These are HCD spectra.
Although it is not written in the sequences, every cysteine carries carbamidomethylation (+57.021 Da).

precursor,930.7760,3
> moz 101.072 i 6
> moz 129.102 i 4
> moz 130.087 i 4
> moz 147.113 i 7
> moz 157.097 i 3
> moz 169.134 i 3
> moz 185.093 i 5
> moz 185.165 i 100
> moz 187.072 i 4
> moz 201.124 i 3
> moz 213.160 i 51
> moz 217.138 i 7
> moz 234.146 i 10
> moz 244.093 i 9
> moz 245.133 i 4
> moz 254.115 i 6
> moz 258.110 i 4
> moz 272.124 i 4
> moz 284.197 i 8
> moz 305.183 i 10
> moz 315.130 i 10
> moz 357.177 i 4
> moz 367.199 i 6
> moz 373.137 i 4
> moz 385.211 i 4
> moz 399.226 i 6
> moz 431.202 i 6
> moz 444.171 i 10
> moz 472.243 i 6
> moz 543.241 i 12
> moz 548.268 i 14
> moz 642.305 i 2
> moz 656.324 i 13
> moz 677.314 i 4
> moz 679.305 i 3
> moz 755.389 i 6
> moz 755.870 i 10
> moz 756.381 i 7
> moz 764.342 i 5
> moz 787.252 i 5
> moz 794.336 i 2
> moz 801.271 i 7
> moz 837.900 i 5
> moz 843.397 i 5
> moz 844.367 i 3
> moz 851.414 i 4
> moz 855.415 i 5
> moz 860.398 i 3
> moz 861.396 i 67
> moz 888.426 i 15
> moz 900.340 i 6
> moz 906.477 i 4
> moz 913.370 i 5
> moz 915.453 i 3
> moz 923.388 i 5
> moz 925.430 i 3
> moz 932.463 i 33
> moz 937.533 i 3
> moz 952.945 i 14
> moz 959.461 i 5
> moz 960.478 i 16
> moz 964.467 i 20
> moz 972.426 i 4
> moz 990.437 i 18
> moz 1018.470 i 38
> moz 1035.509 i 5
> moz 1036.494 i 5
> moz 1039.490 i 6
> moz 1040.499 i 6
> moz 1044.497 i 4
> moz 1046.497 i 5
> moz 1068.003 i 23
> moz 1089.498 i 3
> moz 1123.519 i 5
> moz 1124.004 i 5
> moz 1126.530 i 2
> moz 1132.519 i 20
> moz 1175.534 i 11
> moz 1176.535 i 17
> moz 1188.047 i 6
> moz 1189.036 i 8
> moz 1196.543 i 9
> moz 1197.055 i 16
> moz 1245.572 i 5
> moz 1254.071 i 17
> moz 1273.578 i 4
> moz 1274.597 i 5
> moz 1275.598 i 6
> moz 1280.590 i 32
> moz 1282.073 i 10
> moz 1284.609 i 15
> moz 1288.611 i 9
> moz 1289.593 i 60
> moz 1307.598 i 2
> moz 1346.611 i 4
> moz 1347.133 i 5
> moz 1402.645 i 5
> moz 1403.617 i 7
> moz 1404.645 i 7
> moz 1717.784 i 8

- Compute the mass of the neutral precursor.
  Using (m/z − 1.00728) × 3, the mass is 2789.306 Da.

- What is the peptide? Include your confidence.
  VIADQEVMETNRVESVEPSENEASK (0.99)

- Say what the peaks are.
  101.07 = immonium Q; 129.10 = y1-H2O; 130.09 = y1-NH3; 147.11 = y1; 157.10 = internal PS-CO; 185.09 = internal PS; 185.17 = a2; 187.07 = internal AD; 213.16 = b2; 234.15 = y2; 244.09 = internal DQ; 258.11 = internal QE; 284.20 = b3; 305.18 = y3; 315.13 = internal ADQ; 357.18 = internal QEV; 373.14 = internal DQE; 399.23 = b4; 431.20 = y8^2+; 444.17 = internal ADQE; 548.27 = y5; 656.32 = b6; 677.31 = y6; 755.39 = b7; 764.34 = y7; 837.90 = y15^2+; 843.40 = y8-H2O; 844.37 = y8-NH3; 851.41 = b15^2+; 861.40 = y8; 888.43 = y16^2+; 952.95 = y17^2+; 972.43 = y9-H2O; 990.44 = y9; 1018.47 = y18^2+; 1068.00 = y19^2+; 1089.50 = y10; 1123.52 = y20-H2O^2+; 1124.00 = y20-NH3^2+; 1132.52 = y20^2+; 1176.54 = y11; 1188.05 = y21-NH3^2+; 1196.54 = y21^2+; 1197.06 = y21^2+ isotope; 1254.07 = y22^2+; 1280.59 = y23-H2O^2+; 1289.59 = y23^2+; 1404.65 = y13

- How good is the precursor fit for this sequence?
  The deviation from the calculated m/z of 930.7748 is +1.3 ppm.